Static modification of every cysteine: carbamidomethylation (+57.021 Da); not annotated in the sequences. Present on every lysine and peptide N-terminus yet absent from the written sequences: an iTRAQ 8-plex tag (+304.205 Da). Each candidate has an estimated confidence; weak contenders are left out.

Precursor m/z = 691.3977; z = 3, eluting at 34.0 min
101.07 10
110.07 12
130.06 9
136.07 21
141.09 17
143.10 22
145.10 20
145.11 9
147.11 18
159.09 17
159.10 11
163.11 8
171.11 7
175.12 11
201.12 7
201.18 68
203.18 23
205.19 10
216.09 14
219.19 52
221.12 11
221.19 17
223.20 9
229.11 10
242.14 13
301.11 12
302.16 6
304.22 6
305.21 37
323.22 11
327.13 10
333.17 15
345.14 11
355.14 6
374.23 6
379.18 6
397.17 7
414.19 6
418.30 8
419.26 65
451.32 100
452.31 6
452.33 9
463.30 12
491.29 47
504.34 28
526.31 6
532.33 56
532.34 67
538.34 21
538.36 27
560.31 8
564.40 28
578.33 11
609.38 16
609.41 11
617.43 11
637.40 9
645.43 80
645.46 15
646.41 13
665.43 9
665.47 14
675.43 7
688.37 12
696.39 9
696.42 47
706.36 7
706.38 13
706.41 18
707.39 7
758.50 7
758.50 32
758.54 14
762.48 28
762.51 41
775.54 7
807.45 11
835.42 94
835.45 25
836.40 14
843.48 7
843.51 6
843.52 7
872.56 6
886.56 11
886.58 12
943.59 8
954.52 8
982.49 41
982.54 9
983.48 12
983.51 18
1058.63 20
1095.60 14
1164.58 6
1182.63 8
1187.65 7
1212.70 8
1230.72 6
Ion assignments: 451.32 [y1+ +K], 564.40 [y2+ +I], 762.51 [y4+ +PT], 491.29 [b1+ +W], 578.33 [b2+ +S], 706.38 [b3+ +Q], 835.42 [b4+ +E], 982.49 [b5+ +F], 1095.60 [b6+ +L], 1182.63 [b7+ +S], 872.56 [y5-H2O+], 560.31 [b2-H2O+], 688.37 [b3-H2O+], 1164.58 [b7-H2O+], 463.30 [a1+], 345.14 [int SQE], 159.09 [imm W], 305.21 [intact tag]
Proposed peptide: WSQEFLSQPTIK
Certainty: 99%
Elemental formula: C82[13C]14H150N22[15N]2O26; Calculated mass: 2071.1563 Da
Probable second peptide in the scan: NLILQGDATFSASK [z=3] - 645.43 [b3+], 696.42 [y4+], 758.50 [b4+], 886.56 [b5+], 943.59 [b6+]

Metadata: Material from Arachis hypogaea was analysed. Sample conditions: run type: fraction series; material: shell; extract: high-pH reversed-phase peptide fraction; itraq channels: mixed treatment conditions. Proteins were digested with trypsin. Recorded on TripleTOF 5600.